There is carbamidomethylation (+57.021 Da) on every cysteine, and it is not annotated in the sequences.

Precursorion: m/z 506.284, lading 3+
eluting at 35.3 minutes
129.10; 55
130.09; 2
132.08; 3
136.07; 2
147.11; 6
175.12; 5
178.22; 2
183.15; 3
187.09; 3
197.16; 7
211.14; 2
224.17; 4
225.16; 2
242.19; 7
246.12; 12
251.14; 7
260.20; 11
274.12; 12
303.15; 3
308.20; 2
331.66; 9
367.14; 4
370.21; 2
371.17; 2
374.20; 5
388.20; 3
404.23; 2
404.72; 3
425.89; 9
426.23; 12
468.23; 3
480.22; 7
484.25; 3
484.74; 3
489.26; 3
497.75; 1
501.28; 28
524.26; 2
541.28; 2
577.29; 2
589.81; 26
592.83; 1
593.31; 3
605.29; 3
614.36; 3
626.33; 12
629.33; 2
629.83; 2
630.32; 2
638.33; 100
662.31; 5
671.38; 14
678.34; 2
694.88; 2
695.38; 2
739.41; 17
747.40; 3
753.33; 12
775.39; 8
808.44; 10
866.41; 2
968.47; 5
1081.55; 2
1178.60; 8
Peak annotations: y(11)^2 = 638.33, y(4) = 501.28, y(10)^2 = 589.81, y(6) = 671.38, y(11)^3+i = 426.23, y(7) = 808.44, y(11)^3 = 425.89, y(10) = 1178.60, b(2) = 242.19, y(4)^2 = 251.14, y(8) = 968.47, internal-PPLCHG = 662.31, y(1) = 175.12, b(2)-H2O = 224.17, y(8)^2 = 484.74, internal-PPLC = 468.23, y(5) = 614.36, y(7)^2 = 404.72, internal-LP-CO = 183.15, internal-PPLCH = 605.29, y(4)-NH3 = 484.25, y(9) = 1081.55, y(12)^2+i = 695.38, b(2)-NH3 = 225.16, y(9)^2 = 541.28, y(11)-NH3^2 = 629.83, y(12)^2 = 694.88, internal-PLC = 371.17, y(3) = 404.23, internal-PLCHGL = 678.34, y(11)-H2O^2 = 629.33, internal-LPP = 308.20, internal-LP = 211.14
Match: KLPPLCHGLPTQR (99%)
Modifications: only the fixed ones; Formula: C67H113N21O17S; Monoisotopic mass: 1515.8344 Da; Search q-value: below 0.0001; Protein: Thioredoxin-related transmembrane protein 2 (TMX2, Q9Y320); Protein positions: 41-53; Taxon: Homo sapiens; Observed mass: 1515.830 Da; Order not shown by the fragments: T11-Q12
Probable co-eluting peptide: SWLHNDLK (2+, m/z 506.76): y(1) = 147.11, y(2) = 260.20, b(2) = 274.12, y(4) = 489.26, b(4) = 524.26, y(5) = 626.33, y(6) = 739.41, b(6) = 753.33, b(7) = 866.41

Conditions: In terms of species, the sample is from Homo sapiens. Protein cleavage by trypsin. What were the spectra measured on? Orbitrap Fusion Lumos.